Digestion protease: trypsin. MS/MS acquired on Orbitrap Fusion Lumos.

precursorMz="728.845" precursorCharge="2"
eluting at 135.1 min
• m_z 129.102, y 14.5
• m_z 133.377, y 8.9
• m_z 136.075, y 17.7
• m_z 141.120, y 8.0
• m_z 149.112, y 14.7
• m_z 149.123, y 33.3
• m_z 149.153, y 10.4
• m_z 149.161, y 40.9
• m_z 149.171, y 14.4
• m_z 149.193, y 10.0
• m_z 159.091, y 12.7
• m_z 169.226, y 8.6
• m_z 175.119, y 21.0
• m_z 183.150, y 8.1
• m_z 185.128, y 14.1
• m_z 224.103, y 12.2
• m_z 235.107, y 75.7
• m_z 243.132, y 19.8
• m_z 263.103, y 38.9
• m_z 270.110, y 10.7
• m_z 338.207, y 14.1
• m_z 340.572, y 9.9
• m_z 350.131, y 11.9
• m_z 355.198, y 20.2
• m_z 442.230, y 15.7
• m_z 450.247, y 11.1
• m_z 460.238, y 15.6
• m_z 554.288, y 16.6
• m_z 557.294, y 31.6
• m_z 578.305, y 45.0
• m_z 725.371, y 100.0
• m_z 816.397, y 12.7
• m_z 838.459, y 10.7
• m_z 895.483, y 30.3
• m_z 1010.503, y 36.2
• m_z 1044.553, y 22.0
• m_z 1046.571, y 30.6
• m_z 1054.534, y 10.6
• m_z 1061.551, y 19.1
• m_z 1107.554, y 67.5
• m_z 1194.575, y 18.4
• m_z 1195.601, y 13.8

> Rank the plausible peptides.
- DFSPS(+27.99)GIFGAFQR - 90%

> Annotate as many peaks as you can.
| m/z | ion |
|---|---|
| 725.371 | y_6 |
| 235.107 | a_2 |
| 1107.554 | y_10 |
| 578.305 | y_5 |
| 263.103 | b_2 |
| 1010.503 | y_9 |
| 895.483 | y_8 |
| 175.119 | y_1 |
| 1194.575 | y_11 |
| 554.288 | y_10 2+ |
| 350.131 | b_3 |
| 450.247 | y_3 |
| 270.110 | internal-PS(+27.99)G |
| 838.459 | y_7 |

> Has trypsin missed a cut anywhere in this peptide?
None were missed.

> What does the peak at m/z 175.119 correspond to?
The ion observed at m/z 175.119 is y_1. It represents the last residue (R), charge 1+.